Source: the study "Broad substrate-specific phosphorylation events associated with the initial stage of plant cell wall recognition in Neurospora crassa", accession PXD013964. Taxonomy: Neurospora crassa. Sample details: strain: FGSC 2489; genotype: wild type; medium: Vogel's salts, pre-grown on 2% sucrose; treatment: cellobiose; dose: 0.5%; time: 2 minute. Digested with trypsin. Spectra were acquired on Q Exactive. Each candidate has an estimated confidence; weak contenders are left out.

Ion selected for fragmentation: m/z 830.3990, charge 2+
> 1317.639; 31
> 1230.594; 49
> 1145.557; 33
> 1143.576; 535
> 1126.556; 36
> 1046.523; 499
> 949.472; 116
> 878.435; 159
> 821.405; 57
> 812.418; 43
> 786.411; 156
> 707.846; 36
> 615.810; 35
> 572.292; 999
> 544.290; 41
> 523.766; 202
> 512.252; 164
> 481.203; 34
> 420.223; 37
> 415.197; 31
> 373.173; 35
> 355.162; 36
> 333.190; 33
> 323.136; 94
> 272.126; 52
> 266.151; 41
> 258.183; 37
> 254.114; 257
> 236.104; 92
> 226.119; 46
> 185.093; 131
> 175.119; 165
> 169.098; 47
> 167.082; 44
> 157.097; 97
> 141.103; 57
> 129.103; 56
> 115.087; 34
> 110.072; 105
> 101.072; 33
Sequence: ASSPSSPPAGGSTGVSSAR
Chance of being right: 0.99
Formula: C66H110N22O28; Monoisotopic mass: 1658.7860 Da; Mass error: -1.5 ppm; Cleavages seen: 11 of 18; Neutral mass: 1658.783 Da
Assignments:
m/z 175.119: y1
m/z 333.190: y3
m/z 420.223: y4
m/z 821.405: y9
m/z 878.435: y10
m/z 949.472: y11
m/z 1046.523: y12
m/z 523.766: y12^2
m/z 1143.576: y13
m/z 572.292: y13^2
m/z 615.810: y14^2
m/z 1317.639: y15
m/z 707.846: y16^2
m/z 1126.556: y13-17
m/z 129.103: internal GV-28
m/z 141.103: internal PA-28
m/z 157.097: internal GV
m/z 167.082: internal SP-18
m/z 169.098: internal PA
m/z 185.093: internal SP
m/z 226.119: internal PAG
m/z 254.114: internal SSP-18
m/z 266.151: internal PPA
m/z 272.126: internal SSP